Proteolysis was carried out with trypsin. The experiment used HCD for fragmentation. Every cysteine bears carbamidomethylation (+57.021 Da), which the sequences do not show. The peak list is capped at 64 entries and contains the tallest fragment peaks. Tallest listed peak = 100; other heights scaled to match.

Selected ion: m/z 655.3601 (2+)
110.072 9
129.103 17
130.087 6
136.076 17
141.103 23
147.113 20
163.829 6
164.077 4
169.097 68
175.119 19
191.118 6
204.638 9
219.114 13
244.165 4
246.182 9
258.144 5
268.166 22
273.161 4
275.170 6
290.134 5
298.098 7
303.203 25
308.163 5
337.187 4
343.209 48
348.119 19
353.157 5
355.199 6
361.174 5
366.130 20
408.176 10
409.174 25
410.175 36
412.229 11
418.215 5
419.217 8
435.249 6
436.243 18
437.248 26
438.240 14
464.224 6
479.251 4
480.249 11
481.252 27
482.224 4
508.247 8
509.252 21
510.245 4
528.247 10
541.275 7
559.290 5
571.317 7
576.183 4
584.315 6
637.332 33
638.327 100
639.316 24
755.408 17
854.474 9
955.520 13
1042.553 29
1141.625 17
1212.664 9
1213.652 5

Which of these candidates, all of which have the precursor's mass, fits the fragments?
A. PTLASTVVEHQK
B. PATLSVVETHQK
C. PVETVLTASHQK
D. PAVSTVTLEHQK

(D)

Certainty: 99%
Peak identities:
  110.072 imm. H
  129.103 y1-18
  130.087 y1-17
  141.103 a2
  147.113 y1
  169.097 b2
  258.144 y2-17
  268.166 b3
  275.170 y2
  337.187 b4-18
  355.199 b4
  412.229 y3
  438.240 b5-18
  541.275 y4
  571.317 y10^2+
  637.332 y5-17
  755.408 y6
  854.474 y7
  955.520 y8
  1042.553 y9
  1141.625 y10
  1212.664 y11